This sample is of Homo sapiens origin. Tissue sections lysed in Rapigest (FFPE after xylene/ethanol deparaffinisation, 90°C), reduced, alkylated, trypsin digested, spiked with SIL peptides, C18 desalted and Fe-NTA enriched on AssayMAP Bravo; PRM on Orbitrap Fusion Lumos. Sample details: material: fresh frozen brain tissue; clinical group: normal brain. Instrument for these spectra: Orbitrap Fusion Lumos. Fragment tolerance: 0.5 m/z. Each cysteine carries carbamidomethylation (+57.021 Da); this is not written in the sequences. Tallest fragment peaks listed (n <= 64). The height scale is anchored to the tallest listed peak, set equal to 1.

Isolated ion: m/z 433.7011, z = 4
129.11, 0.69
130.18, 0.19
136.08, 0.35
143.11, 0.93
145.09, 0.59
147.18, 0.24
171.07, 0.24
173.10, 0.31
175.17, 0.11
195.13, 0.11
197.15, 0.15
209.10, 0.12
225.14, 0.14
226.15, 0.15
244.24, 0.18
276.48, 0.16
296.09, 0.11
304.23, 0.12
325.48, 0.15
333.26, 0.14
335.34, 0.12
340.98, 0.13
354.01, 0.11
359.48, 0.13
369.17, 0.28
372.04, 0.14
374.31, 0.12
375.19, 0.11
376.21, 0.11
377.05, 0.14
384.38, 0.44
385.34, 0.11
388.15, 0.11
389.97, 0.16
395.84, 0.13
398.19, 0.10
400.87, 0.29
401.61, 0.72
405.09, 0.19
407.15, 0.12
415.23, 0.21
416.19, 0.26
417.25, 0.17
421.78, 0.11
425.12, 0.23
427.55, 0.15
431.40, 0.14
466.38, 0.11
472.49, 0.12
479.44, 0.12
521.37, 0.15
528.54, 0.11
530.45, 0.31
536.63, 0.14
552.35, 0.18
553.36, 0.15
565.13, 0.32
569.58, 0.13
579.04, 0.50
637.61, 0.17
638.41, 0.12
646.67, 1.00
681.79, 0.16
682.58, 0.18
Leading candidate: AVTAYS(+79.97)PEDEKKGEK 90%; AVT(+79.97)AYSPEDEKKGEK 5%
Chemical formula: C71H115N18O30P
Calculated mass: 1730.7764 Da
Error: -0.6 ppm
Matched intensity: 22%
Bonds covered: 4 of 14
From protein: Uncharacterized protein KIAA0513 (KIAA0513, O60268)
Species: Homo sapiens
Order not fixed by the main ion series: A1-V2, T3-S6, P7-K12, G13-E14
Ion assignments (best match):
y1-H2O	129.11
immonium Y	136.08
a2	143.11
y1	147.18
b2	171.07
a3	244.24
y3	333.26
y9^2	530.45